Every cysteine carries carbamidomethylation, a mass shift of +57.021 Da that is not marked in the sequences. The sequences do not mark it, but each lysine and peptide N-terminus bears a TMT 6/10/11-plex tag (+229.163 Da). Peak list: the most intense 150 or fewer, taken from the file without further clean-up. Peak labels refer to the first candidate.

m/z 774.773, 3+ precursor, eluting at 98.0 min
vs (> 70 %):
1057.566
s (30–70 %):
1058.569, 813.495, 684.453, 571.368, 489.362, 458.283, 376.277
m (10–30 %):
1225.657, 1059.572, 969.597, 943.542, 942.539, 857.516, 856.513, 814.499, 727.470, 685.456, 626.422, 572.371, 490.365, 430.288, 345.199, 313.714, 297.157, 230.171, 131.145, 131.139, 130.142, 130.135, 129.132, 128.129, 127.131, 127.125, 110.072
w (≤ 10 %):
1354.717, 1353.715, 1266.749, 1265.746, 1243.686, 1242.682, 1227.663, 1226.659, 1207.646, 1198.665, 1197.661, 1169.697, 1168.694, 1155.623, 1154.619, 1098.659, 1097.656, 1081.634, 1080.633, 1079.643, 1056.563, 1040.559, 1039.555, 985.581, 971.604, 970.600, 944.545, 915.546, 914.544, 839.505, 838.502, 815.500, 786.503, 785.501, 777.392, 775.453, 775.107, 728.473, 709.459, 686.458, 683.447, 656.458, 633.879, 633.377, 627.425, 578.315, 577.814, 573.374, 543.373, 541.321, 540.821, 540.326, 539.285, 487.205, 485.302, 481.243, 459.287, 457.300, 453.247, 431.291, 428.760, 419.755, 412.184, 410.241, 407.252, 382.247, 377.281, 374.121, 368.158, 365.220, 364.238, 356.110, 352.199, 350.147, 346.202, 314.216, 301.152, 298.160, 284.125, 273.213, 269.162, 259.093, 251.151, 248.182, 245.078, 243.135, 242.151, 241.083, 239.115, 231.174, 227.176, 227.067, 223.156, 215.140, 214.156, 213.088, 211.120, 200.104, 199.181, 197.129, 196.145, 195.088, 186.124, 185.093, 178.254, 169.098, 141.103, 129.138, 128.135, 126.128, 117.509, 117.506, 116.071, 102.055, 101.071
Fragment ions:
- 376.277: y_1 +K
- 489.362: y_2 +L
- 626.422: y_3 +H
- 313.714: y_3²⁺
- 727.470: y_4 +T
- 364.238: y_4²⁺
- 856.513: y_5 +E
- 428.760: y_5²⁺
- 969.597: y_6 +I
- 485.302: y_6²⁺
- 1097.656: y_7 +Q
- 1168.694: y_8 +A
- 1265.746: y_9 +P
- 633.377: y_9²⁺
- 345.199: b_1 +D
- 458.283: b_2 +I
- 571.368: b_3 +I
- 684.453: b_4 +L
- 813.495: b_5 +E
- 942.539: b_6 +E
- 1057.566: b_7 +D
- 1154.619: b_8 +P
- 1225.657: b_9 +A
- 1353.715: b_10 +Q
- 709.459: y_4-H2O
- 838.502: y_5-H2O
- 419.755: y_5-H2O²⁺
- 1079.643: y_7-H2O
- 1080.633: y_7-NH3
- 540.326: y_7-H2O²⁺
- 540.821: y_7-NH3²⁺
- 1039.555: b_7-H2O
- 1207.646: b_9-H2O
- 430.288: a_2
- 543.373: a_3
- 656.458: a_4
- 785.501: a_5
- 914.544: a_6
- 1197.661: a_9
- 141.103: int. PA-CO
- 169.098: int. PA
- 185.093: int. DP-CO
- 199.181: int. II-CO
- 200.104: int. AQ
- 211.120: int. TH-CO
- 213.088: int. DP
- 214.156: int. QI-CO
- 215.140: int. LE-CO
- 223.156: int. HL-CO
- 227.067: int. ED-H2O
- 227.176: int. II
- 239.115: int. TH
- 241.083: int. EE-H2O
- 242.151: int. QI
- 243.135: int. LE
- 245.078: int. ED
- 251.151: int. HL
- 259.093: int. EE
- 284.125: int. DPA
- 297.157: int. PAQ
- 350.147: int. ETH-H2O
- 352.199: int. THL
- 356.110: int. EED-H2O
- 368.158: int. ETH
- 374.121: int. EED
- 410.241: int. PAQI
- 412.184: int. DPAQ
- 481.243: int. IETH
- 487.205: int. LEED
- 539.285: int. PAQIE
- 101.071: Q immonium
- 102.055: E immonium
- 110.072: H immonium
- 230.171: tag ion
- 126.128: reporter
- 127.125: reporter
- 127.131: reporter
- 128.129: reporter
- 128.135: reporter
- 129.132: reporter
- 129.138: reporter
- 130.135: reporter
- 130.142: reporter
- 131.139: reporter
- 131.145: reporter
- 231.174: tag ion isotope
- 298.160: int. PAQ isotope
- 314.216: y_3²⁺ isotope
- 346.202: b_1 isotope
- 377.281: y_1 isotope
- 431.291: a_2 isotope
- 459.287: b_2 isotope
- 490.365: y_2 isotope
- 541.321: y_7-NH3²⁺ isotope
- 572.371: b_3 isotope
- 573.374: b_3 2nd isotope
- 627.425: y_3 isotope
- 633.879: y_9²⁺ isotope
- 685.456: b_4 isotope
- 686.458: b_4 2nd isotope
- 728.473: y_4 isotope
- 786.503: a_5 isotope
- 814.499: b_5 isotope
- 815.500: b_5 2nd isotope
- 839.505: y_5-H2O isotope
- 857.516: y_5 isotope
- 915.546: a_6 isotope
- 943.542: b_6 isotope
- 944.545: b_6 2nd isotope
- 970.600: y_6 isotope
- 971.604: y_6 2nd isotope
- 1040.559: b_7-H2O isotope
- 1058.569: b_7 isotope
- 1059.572: b_7 2nd isotope
- 1081.634: y_7-NH3 isotope
- 1098.659: y_7 isotope
- 1155.623: b_8 isotope
- 1169.697: y_8 isotope
- 1198.665: a_9 isotope
- 1226.659: b_9 isotope
- 1227.663: b_9 2nd isotope
- 1266.749: y_9 isotope
- 1354.717: b_10 isotope
Possible sequences:
* DIILEEDPAQIETHLK (confident, 99%)
Backbone bonds with an ion: 15 of 15
From protein: Methyl-accepting chemotaxis sensory transducer (Dhaf_3774, B8FRN0)
Measured neutral mass: 2321.297 Da

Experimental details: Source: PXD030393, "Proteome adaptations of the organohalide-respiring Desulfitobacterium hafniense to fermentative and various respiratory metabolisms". Biological source: Desulfitobacterium hafniense DCB-2. Experimental condition: strain: DCB-2; material: cells; extract: OFF-Gel peptide fraction; fraction: 01. Digestion enzyme: trypsin. Data were collected with HCD fragmentation on Orbitrap Fusion Lumos.